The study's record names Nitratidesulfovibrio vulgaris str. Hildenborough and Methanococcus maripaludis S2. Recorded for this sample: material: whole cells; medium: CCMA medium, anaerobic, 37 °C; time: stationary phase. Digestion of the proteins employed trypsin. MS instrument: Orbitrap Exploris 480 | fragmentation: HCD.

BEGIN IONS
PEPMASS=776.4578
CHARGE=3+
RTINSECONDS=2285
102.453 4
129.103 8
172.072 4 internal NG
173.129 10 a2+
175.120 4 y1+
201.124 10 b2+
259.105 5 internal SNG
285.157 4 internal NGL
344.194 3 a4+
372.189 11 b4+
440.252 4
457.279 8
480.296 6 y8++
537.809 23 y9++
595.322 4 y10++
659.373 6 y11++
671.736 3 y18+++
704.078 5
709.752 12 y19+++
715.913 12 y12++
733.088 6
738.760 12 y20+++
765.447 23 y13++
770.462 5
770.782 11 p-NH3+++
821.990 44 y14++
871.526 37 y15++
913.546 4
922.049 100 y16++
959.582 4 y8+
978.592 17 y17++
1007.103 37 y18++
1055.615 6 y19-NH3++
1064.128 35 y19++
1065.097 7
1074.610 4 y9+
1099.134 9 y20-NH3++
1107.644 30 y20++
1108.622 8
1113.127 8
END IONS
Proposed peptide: LSNGLTVLVLKDDRFPLASLR - very high, 99%
Elemental formula: C105H179N29O30
Mass error: +6.1 ppm
Intensity explained: 88%
Cleavages seen: 14 of 20
Protein: Peptidase, M16 family (DVU_1430, Q72C54)
Location: 31-51
Species: Nitratidesulfovibrio vulgaris
Neutral mass: 2326.352 Da